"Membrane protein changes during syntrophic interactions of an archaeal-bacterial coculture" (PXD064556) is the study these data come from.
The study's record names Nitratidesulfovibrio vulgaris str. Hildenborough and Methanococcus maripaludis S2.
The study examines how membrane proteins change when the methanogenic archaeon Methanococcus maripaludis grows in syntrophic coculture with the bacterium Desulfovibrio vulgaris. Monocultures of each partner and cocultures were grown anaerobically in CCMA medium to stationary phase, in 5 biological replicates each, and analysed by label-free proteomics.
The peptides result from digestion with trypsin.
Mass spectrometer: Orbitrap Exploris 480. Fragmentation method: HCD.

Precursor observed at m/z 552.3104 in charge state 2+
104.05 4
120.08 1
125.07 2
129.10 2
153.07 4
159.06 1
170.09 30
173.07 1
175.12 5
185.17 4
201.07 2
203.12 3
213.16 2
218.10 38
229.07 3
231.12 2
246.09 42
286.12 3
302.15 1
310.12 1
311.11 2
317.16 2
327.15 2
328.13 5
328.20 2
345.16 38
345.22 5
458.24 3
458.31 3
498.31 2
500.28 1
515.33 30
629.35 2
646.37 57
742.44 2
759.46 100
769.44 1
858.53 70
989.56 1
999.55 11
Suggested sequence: NMVIMGLGLR (confidence 99%)
PTMs: none
Calculated mass: 1102.5991 Da
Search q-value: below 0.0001
Order not shown by the fragments: N1-M2, G8-L9
Fragment assignments: 104.05 [immonium M], 175.12 [y1], 185.17 [int. VI-CO], 203.12 [int. MV-CO], 213.16 [int. VI], 218.10 [a2], 229.07 [b2-NH3], 231.12 [int. MV], 246.09 [b2], 302.15 [int. IMG], 317.16 [a3], 327.15 [b3-H2O], 328.13 [b3-NH3], 328.20 [y3-NH3], 345.16 [b3], 345.22 [y3], 458.24 [b4], 458.31 [y4], 498.31 [y5-NH3], 515.33 [y5], 646.37 [y6], 759.46 [y7], 858.53 [y8]